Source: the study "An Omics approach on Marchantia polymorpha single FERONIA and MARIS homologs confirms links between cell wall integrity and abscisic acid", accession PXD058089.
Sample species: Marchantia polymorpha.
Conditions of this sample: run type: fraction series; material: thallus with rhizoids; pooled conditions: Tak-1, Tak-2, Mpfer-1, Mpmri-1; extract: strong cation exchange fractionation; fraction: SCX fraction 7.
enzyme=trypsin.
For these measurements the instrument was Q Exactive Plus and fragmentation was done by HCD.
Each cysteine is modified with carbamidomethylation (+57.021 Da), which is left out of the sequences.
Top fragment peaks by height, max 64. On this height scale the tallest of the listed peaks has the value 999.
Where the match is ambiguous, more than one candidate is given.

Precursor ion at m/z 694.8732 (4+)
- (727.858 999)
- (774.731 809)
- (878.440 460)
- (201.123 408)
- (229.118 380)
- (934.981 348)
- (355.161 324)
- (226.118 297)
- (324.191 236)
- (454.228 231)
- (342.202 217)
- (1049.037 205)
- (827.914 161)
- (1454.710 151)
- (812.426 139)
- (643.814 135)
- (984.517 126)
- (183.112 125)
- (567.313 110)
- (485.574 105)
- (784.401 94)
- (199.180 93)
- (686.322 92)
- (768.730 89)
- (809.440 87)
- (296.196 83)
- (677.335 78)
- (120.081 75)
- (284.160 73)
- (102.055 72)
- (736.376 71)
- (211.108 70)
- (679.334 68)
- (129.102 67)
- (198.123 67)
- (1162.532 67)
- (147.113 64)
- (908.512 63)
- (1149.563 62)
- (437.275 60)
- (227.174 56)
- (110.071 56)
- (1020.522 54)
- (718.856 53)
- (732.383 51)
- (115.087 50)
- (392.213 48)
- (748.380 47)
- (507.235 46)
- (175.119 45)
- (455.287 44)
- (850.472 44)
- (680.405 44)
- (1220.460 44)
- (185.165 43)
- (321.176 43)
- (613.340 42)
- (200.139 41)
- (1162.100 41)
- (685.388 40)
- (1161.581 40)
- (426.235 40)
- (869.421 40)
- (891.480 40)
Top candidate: EVILPQEVITSIPAHEEIKEEASSK (99%)
PTMs: none
Chemical formula: C122H202N30O43
Monoisotopic mass: 2775.4542 Da
Error: +3.4 ppm
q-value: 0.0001
Protein match: Uncharacterized protein (MARPO_0081s0068, A0A2R6WKH0)
Species: Marchantia polymorpha
Assigned peaks: a1 (102.055), Imm-H (110.071), y1-18 (129.102), y1 (147.113), int(PQ-28) (198.123), int(IL-28) (199.180), a2 (201.123), b2-18 (211.108), int(PQ) (226.118), int(IL) (227.174), b2 (229.118), y3 (321.176), b3-18 (324.191), b3 (342.202), int(PQE) (355.161), y4 (392.213), b4-18 (437.275), int(PQEV) (454.228), b4 (455.287), y13^3+ (485.574), int(PQEVI) (567.313), y11^2+ (643.814), y12^2+ (679.334), y13-18^2+ (718.856), y13^2+ (727.858), y21^3+ (774.731), y14^2+ (784.401), b7 (809.440), y22^3+ (812.426), y15^2+ (827.914), y16^2+ (878.440), y8 (891.480), b8 (908.512), y17^2+ (934.981), y18^2+ (984.517), y9 (1020.522), y19^2+ (1049.037), y10 (1149.563), y13 (1454.710)